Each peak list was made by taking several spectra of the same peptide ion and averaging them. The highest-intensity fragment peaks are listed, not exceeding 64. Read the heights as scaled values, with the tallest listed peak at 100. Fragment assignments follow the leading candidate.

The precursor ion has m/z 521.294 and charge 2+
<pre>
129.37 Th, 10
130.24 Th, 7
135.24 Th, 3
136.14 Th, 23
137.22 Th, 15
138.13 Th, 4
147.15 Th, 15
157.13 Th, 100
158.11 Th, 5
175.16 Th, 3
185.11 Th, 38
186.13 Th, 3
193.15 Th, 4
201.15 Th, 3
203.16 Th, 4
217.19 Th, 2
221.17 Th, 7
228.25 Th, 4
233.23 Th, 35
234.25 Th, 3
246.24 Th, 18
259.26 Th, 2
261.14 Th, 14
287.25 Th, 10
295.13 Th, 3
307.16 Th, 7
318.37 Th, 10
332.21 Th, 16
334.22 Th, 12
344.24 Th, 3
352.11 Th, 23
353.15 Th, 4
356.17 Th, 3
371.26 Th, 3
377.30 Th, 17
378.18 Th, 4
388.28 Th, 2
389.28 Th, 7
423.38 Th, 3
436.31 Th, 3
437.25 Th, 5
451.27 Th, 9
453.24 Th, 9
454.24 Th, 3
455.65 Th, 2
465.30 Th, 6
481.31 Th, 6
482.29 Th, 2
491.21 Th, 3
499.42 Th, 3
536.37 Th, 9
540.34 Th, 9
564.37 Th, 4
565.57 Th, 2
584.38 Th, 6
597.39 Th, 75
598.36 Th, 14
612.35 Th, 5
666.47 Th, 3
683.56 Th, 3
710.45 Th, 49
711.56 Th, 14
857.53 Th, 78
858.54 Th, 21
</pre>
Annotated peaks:
* 147.15 = y1
* 246.24 = y2
* 377.30 = y3
* 540.34 = y4
* 597.39 = y5
* 710.45 = y6
* 857.53 = y7
* 185.11 = b2
* 332.21 = b3
* 228.25 = y2-H2O
* 157.13 = a2
* 136.14 = imm Y
* 378.18 = y3+i
* 598.36 = y5+i
* 711.56 = y6+i
* 858.54 = y7+i
Best match: ALFLGYMVK
Certainty: 99%
Monoisotopic mass: 1040.5729 Da

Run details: The biological material was derived from Zea mays. The data were collected using HCD fragmentation. MS2 resolution: low (0.5 m/z tolerance).